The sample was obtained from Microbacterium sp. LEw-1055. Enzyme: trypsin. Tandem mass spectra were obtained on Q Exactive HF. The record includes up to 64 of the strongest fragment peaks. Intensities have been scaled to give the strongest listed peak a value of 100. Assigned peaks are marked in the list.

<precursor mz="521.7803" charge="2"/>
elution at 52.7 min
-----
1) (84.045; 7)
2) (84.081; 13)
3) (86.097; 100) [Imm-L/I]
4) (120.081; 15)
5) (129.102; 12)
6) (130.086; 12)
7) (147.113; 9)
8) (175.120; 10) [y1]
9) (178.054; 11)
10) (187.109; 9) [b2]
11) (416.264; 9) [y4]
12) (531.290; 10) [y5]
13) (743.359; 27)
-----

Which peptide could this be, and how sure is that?
VSLPDDVAAR (0.99)

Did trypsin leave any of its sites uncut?
None were missed.